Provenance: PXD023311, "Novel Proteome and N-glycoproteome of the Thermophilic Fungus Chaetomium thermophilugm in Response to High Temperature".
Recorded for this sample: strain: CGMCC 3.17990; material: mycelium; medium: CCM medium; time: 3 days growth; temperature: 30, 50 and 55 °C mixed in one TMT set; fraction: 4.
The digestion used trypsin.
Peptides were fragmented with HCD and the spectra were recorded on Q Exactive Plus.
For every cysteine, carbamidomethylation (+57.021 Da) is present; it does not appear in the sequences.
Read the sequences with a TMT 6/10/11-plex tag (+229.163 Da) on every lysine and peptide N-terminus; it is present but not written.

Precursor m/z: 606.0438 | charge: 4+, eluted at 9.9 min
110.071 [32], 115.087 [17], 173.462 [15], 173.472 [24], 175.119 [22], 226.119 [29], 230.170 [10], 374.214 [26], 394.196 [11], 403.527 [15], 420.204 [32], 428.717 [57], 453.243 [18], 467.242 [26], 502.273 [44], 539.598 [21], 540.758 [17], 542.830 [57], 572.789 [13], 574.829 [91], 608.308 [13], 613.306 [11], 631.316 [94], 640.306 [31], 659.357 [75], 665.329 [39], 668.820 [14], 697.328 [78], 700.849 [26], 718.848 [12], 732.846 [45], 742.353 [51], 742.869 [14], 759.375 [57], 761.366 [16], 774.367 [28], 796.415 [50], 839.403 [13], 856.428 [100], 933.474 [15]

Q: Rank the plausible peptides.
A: NSLDHHM[+15.9949]QAGGATPQEQAQR (confident)

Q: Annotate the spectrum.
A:
856.428,y7
631.316,y5
697.328,b11(2+)
659.357,b4
428.717,y7(2+)
759.375,y6
742.353,y6-NH3
796.415,b5
732.846,b12(2+)
502.273,y4
420.204,y7-NH3(2+)
110.071,imm(H)
640.306,b9(2+)
226.119,PQ internal
774.367,b13-H2O(2+)
374.214,y3
467.242,b6(2+)
175.119,y1
540.758,b7(2+)
403.527,b8(3+)
933.474,b6
668.820,b10(2+)
839.403,y7-NH3
613.306,y5-H2O
230.170,cleaved tag

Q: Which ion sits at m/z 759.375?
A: m/z: 759.375 | Ion: y6 | Description: the last 6 residues (QEQAQR), charge 1+

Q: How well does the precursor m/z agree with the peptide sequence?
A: +0.3 ppm, based on a calculated m/z of 606.0436.